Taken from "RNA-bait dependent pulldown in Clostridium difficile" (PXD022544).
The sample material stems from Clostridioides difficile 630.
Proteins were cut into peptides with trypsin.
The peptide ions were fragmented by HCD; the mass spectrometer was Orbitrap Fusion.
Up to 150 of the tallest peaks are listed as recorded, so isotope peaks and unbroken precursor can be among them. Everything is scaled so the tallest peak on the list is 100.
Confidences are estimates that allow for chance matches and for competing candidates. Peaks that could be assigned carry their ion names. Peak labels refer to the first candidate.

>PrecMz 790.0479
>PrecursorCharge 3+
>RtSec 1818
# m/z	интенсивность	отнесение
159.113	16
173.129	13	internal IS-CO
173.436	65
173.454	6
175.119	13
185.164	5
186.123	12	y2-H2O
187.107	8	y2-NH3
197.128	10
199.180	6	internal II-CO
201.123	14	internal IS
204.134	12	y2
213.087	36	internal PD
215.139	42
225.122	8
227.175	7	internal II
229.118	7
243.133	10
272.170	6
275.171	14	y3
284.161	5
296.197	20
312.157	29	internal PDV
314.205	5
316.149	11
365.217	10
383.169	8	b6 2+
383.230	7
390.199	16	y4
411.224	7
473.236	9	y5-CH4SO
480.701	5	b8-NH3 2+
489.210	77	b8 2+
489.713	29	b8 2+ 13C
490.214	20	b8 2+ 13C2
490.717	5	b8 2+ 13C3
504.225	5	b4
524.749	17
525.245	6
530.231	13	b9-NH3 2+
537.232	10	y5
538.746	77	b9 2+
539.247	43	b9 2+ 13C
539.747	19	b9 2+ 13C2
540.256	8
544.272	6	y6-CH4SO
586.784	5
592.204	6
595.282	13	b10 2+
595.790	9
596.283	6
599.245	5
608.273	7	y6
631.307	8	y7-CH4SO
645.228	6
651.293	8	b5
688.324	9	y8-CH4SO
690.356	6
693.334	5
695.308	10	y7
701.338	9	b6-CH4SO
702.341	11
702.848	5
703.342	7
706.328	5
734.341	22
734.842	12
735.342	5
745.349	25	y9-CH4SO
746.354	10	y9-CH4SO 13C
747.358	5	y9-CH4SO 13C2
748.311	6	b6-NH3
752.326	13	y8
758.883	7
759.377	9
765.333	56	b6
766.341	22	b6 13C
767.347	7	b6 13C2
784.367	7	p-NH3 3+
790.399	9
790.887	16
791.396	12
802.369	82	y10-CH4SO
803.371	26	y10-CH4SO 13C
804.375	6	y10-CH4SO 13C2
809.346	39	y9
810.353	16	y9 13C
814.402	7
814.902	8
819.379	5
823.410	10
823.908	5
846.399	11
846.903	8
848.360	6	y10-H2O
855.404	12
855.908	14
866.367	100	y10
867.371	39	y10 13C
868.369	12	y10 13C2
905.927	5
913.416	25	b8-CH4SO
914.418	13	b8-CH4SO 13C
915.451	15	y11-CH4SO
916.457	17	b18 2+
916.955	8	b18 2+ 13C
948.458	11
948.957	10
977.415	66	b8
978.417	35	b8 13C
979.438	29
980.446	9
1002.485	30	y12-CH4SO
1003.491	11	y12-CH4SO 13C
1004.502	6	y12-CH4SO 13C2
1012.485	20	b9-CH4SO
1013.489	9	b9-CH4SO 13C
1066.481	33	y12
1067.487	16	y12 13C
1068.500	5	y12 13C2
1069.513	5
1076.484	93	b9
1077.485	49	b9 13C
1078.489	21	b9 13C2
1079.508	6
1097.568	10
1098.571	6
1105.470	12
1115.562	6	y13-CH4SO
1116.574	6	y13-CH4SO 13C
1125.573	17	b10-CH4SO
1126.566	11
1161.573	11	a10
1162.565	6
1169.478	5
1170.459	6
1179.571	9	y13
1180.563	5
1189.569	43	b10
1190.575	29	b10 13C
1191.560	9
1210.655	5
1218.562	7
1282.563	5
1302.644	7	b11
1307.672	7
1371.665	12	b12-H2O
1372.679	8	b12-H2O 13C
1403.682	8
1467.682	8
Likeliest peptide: AM[+15.9949]REFNPDVIISIGGGSAM[+15.9949]DAGK, firm
PTMs: oxidation on M2 and oxidation on M19
Chemical formula: C99H162N28O35S2
Theoretical neutral mass: 2367.1199 Da
Matched intensity: 70%
Organism: Clostridioides difficile
Neutral mass: 2367.122 Da
Stretches of unproven order: A1-E4, P7-D8, S12-I13, G22-K23